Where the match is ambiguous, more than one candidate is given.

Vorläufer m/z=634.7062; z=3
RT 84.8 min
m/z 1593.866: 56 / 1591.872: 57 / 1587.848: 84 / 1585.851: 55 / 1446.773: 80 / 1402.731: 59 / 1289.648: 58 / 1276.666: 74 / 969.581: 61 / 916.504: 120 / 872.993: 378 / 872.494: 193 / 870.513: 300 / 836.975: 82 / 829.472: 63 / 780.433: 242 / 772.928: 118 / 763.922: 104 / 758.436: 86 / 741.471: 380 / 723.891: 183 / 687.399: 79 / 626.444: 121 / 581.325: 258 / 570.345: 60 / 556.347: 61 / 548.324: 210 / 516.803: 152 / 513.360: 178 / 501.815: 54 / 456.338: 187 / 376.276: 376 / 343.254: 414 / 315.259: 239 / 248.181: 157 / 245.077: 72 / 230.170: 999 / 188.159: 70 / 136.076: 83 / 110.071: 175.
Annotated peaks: 376.276: y(1) +K[TMT6plex], 548.324: y(3) +GD, 516.803: y(8)²⁺, 581.325: y(9)²⁺ +E, 1276.666: y(10) +D, 1446.773: y(12) +GI, 723.891: y(12)²⁺, 780.433: y(13)²⁺ +I, 343.254: b(1) +[TMT6plex]-L, 456.338: b(2) +I, 513.360: b(3) +G, 626.444: b(4) +I, 741.471: b(5) +D, 870.513: b(6) +E, 969.581: b(7) +V, 763.922: b(13)²⁺, 687.399: y(4)-NH3, 758.436: y(5)-NH3, 829.472: y(6)-NH3, 916.504: y(7)-NH3, 315.259: a(1), 245.077: internal-DE, 230.170: cleaved tag
Proposed sequence: [TMT6plex]-LIGIDEVSAARGDK[TMT6plex]
Reliability: secure, 99%
PTMs: a TMT 6/10/11-plex tag on the N-terminus and a TMT 6/10/11-plex tag on K14 | Error: -1.1 ppm | Share of listed intensity explained: 73% | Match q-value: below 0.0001 | From protein: Disabled homolog 1 (Dab1, P97318) | Position in protein: 46-59 | Organism: Mus musculus | Order not shown by the fragments: S8-R11, G12-D13

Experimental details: The biological material was derived from Mus musculus. Experimental condition: strain: C57BL/6J background; material: hippocampus; time: postnatal day 20; extract: total proteome (phospho-enrichment flow-through), high-pH reversed-phase fraction; tmt mix: 5 control and 5 Ndr1/2 double knockout hippocampi; fraction: high-pH fraction 4. Enzyme: trypsin. MS instrument: Orbitrap Eclipse | fragmentation: HCD.